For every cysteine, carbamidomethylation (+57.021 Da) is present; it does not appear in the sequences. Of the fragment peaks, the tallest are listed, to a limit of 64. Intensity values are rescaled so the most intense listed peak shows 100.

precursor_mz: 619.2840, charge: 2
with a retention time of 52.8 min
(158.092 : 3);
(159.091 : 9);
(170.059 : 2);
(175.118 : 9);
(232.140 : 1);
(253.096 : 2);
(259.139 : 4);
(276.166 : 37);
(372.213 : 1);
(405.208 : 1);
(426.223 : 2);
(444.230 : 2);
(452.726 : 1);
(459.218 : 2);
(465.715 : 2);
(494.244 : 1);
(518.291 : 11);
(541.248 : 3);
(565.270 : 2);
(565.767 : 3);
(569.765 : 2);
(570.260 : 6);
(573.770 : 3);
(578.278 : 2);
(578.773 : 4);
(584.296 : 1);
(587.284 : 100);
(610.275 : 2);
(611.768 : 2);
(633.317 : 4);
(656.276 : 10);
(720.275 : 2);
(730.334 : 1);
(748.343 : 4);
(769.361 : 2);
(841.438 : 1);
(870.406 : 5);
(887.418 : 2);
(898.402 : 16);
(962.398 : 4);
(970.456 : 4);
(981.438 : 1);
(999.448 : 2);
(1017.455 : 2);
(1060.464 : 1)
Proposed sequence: WM(+15.99)RDDLETR, 70%
Precursor neutral mass: 1236.553 Da
Ions assigned:
ion	m/z
y1+ +R	175.118
y2+ +T	276.166
y3+ +E	405.208
y4+ +L	518.291
y5+ +D	633.317
y6+ +D	748.343
y7++ +R	452.726
b5+	720.275
b7+ +LE	962.398
y1-NH3+	158.092
y2-NH3+	259.139
y6-H2O+	730.334
y7-NH3+	887.418
b3-CH4SO+	426.223
b4-CH4SO+	541.248
b5-CH4SO+	656.276
b6-CH4SO+	769.361
b7-CH4SO+	898.402
b8-CH4SO+	999.448
p-CH4SO++	587.284
p-H2O++	610.275
immonium W	159.091

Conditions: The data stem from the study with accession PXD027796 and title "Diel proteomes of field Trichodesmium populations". Experimental condition: organism: Trichodesmium; material: colonies of mixed morphology; setting: open ocean surface, subtropical Atlantic; extract: SDS protein extract, tryptic digest. Peptides were generated by digestion with trypsin. Instrument: Q Exactive HF.